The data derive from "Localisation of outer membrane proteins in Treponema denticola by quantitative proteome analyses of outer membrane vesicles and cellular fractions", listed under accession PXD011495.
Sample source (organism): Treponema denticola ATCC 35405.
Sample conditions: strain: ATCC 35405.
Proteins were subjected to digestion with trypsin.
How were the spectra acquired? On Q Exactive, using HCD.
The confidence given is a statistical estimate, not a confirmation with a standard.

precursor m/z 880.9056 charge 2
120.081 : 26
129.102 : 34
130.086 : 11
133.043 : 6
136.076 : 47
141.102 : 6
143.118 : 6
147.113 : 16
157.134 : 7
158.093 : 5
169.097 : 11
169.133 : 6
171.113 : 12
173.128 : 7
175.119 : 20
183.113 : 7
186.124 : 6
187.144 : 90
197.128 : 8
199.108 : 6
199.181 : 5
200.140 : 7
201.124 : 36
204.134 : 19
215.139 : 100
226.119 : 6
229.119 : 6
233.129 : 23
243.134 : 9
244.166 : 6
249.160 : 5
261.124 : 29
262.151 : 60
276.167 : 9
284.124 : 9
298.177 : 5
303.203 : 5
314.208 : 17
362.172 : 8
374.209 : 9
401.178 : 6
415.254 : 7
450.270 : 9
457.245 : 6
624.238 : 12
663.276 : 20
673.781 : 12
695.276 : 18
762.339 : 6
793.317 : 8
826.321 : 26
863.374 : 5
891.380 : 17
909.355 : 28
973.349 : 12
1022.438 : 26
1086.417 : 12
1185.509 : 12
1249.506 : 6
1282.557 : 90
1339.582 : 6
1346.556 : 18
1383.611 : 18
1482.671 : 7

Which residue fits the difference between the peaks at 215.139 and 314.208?
The spacing of 99.069 matches valine (V), whose residue mass is 99.068.

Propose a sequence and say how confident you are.
TLVTPYLM(+15.99)MAC(+57.02)SDSR
Match probability: 98%

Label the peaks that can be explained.
imm. C(cam) (133.043), imm. Y (136.076), y1-NH3 (158.093), internal TP-CO (171.113), internal VT-CO (173.128), y1 (175.119), internal VT-H2O (183.113), a2 (187.144), b2-H2O (197.128), internal TP (199.108), internal VT (201.124), b2 (215.139), internal PY-CO (233.129), internal PY (261.124), y2 (262.151), internal VTP (298.177), b3 (314.208), internal TPY (362.172), internal PYL (374.209), b4 (415.254), y5 (624.238), y11²⁺ (673.781), y6 (695.276), y7 (826.321), y8-CH4SO (909.355), y8 (973.349), y9-CH4SO (1022.438), y10-CH4SO (1185.509), y10 (1249.506), y11-CH4SO (1282.557), y11 (1346.556), y12-CH4SO (1383.611), y13-CH4SO (1482.671)

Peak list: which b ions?
b2, b3 and b4.

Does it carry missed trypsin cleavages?
Count: 0.

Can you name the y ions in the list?
y1, y2, y5, y6, y7, y8, y10 and y11.